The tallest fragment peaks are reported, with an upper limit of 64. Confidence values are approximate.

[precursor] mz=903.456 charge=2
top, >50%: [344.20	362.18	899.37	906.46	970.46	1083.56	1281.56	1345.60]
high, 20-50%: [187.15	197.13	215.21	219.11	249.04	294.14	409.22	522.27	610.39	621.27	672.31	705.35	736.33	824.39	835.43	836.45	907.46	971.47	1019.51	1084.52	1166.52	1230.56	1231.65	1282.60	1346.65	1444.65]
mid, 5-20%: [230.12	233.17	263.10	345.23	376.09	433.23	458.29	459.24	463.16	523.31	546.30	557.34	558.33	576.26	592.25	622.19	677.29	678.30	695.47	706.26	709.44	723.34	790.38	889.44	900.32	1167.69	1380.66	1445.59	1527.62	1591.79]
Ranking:
#1 ITFVDFLAYDVLDM[Oxidation]K	confident, 99%
Modified residues: oxidation on M14
Chemical formula: C85H128N16O25S
Theoretical neutral mass: 1804.8957 Da
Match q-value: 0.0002
Protein match: Glutathione S-transferase Mu 5 (GSTM5, P46439)
Position in protein: 153-167
Neutral mass: 1804.897 Da
Stretches of unproven order: I1-T2, M14-K15
Marked peaks: 187.15 = a2, 197.13 = b2-H2O, 215.21 = b2, 294.14 = y2, 344.20 = b3-H2O, 362.18 = b3, 409.22 = y3, 433.23 = a4, 522.27 = y4, 523.31 = y4+i, 576.26 = b5, 621.27 = y5, 705.35 = b6-H2O, 706.26 = b6-H2O+i, 723.34 = b6, 736.33 = y6, 836.45 = b7, 889.44 = b8-H2O, 899.37 = y7, 900.32 = y7+i, 970.46 = y8, 971.47 = y8+i, 1083.56 = y9, 1084.52 = y9+i, 1230.56 = y10, 1345.60 = y11, 1346.65 = y11+i, 1444.65 = y12, 1445.59 = y12+i, 1591.79 = y13

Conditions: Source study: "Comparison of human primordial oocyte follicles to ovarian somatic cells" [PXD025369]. Source species: Homo sapiens. Sample conditions: clinical group: ovarian surgery patients. For digestion, trypsin was used. Tandem mass spectra were obtained on Orbitrap Eclipse by means of HCD fragmentation. Fragment masses are of low resolution, good to about 0.5 m/z.